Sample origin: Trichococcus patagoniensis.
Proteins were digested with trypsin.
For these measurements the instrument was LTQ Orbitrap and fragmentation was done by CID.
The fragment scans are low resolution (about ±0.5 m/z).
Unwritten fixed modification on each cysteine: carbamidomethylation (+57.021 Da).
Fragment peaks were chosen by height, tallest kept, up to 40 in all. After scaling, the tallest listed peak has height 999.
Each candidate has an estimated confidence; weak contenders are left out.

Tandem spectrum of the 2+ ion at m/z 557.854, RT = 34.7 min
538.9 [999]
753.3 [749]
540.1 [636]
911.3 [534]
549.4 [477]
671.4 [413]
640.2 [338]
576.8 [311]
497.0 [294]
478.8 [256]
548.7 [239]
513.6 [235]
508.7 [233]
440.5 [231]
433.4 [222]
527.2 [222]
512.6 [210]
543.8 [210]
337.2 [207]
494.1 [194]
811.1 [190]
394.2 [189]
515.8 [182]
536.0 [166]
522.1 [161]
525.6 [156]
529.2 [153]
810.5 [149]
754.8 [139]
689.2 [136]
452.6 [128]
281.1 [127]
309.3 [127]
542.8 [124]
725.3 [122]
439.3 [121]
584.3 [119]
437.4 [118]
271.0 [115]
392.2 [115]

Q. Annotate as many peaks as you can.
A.
b5: 527.2
p-H2O^2: 548.7
b6: 640.2
b7: 753.3
b8: 810.5
b9: 911.3

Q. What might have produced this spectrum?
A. RLGISLLGTGK
How sure: 0.98
Runners-up: none found

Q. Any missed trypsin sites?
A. Missed sites: 1, after R1.

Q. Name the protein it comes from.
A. Small ribosomal subunit protein uS4 (rpsD, A0A2T5IR70), residues 14 to 24.

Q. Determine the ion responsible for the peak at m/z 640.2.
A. m/z 640.2 is b6: the first 6 residues (RLGISL), charge 1+.

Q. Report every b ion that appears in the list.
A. b5, b6, b7, b8 and b9.